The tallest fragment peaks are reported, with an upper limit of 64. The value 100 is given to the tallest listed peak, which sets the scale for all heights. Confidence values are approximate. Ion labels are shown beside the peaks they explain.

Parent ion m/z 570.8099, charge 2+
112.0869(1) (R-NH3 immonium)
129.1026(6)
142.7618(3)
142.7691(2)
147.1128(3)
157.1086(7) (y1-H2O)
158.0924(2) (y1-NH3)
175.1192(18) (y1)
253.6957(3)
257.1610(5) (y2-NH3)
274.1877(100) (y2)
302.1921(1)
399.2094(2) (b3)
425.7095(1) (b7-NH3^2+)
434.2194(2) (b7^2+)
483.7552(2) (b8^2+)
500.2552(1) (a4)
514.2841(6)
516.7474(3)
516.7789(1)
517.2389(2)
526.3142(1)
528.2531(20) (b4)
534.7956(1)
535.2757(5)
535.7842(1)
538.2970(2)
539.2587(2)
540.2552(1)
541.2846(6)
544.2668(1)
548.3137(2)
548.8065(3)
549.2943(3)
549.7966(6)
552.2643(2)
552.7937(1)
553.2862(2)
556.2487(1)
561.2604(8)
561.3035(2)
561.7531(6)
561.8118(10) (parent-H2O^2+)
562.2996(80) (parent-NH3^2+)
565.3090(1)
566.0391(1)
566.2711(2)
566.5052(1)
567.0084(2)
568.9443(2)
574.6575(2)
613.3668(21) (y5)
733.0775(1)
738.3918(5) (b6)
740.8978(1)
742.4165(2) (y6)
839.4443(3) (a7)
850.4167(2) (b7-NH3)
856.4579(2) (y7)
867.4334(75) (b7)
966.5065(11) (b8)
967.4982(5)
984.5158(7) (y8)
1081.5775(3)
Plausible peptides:
1) RQNEPLEVR (confident)
Mods: none
Molecular formula: C47H81N17O16
Error: +0.5 ppm
Intensity explained: 78%

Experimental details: Sample details: run type: standard. Peptide fragmentation: HCD. Source: synthetic peptides.